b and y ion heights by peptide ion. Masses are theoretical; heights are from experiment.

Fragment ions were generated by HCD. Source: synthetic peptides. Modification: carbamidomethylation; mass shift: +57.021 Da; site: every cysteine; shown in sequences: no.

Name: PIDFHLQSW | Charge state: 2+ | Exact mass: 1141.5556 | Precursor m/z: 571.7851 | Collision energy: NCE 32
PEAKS
205.097 880 y1
211.144 300 b2
292.129 1000 y2
305.653 290 b5^2
326.171 350 b3
362.195 180 b6^2
420.188 40 y3
426.224 480 b7^2
469.740 150 b8^2
473.239 240 b4
533.272 80 y4
610.298 800 b5
670.331 170 y5
723.382 530 b6
817.399 120 y6
851.441 310 b7
932.426 550 y7
1045.510 250 y8

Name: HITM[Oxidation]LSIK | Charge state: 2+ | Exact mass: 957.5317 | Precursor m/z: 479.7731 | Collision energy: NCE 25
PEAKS
147.113 280 y1
251.150 760 b2
260.197 90 y2
306.662 10 b5^2
347.229 50 y3
350.178 80 b6^2
352.198 20 b3
460.313 30 y4
499.233 40 b4
607.348 30 y5
612.317 70 b5
699.349 140 b6
708.396 1000 y6
812.433 90 b7
821.480 380 y7

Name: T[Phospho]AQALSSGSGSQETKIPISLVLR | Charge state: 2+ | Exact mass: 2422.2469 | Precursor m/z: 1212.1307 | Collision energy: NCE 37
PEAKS
175.119 80 y1
288.203 30 y2
381.117 30 b3
387.271 30 y3
500.355 20 y4
587.388 80 y5
770.956 10 y14^2
797.524 1000 y7
842.983 30 y16^2
862.399 20 b17^2
886.499 40 y17^2
910.608 190 y8
930.015 70 y18^2
986.557 40 y19^2
1022.076 60 y20^2
1038.703 90 y9
1121.624 20 y22^2
1139.751 150 y10
1268.794 110 y11
1396.852 50 y12
1483.884 40 y13
1540.906 80 y14
1627.938 40 y15
1684.959 80 y16
1771.991 60 y17
1859.023 80 y18

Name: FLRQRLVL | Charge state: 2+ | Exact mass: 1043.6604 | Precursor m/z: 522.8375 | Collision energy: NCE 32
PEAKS
132.102 742 y1
231.170 581 y2
351.214 1000 b5^2
392.761 226 y6^2
407.756 597 b6^2
417.261 548 b3
457.290 984 b7^2
500.355 210 y4
545.319 129 b4
628.414 774 y5

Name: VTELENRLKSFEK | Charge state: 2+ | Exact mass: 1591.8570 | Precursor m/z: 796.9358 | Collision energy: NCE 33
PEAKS
147.113 530 y1
201.123 490 b2
276.155 490 y2
330.166 330 b3
423.224 450 y3
443.250 120 b4
510.256 1000 y4
542.311 20 b9^2
572.293 60 b5
575.814 50 y9^2
585.828 210 b10^2
632.356 420 y10^2
638.351 220 y5
659.362 160 b11^2
686.336 20 b6
696.878 400 y11^2
723.883 340 b12^2
747.402 760 y12^2
751.435 140 y6
842.437 320 b7
907.536 100 y7
955.521 240 b8
1021.579 310 y8
1083.616 830 b9
1150.621 360 y9
1170.648 170 b10
1263.706 260 y10
1317.716 200 b11
1392.748 300 y11
1446.759 250 b12
1493.796 90 y12

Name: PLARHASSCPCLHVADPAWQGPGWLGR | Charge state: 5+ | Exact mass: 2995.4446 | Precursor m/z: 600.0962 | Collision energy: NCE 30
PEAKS
175.119 40 y1
211.144 20 b2
232.140 100 y2
323.693 30 b6^2
343.193 270 y6^2
345.224 160 y3
367.209 40 b7^2
371.703 100 y7^2
490.740 110 b9^2
496.571 120 b13^3
529.594 60 b14^3
531.304 110 y4
553.273 30 b15^3
575.341 20 b5
588.325 260 y5
591.615 950 b16^3
619.282 40 b11^2
623.966 240 b17^3
646.378 20 b6
647.645 130 b18^3
675.824 50 b12^2
685.378 550 y6
709.672 20 b19^3
733.410 10 b7
742.399 1000 y7
744.353 190 b13^2
793.888 120 b14^2
820.442 20 b8
829.406 100 b15^2
870.458 180 y8
886.920 960 b16^2
935.446 100 b17^2
970.965 350 b18^2
980.473 30 b9
1056.537 20 y9
1064.004 20 b19^2
1350.641 20 b12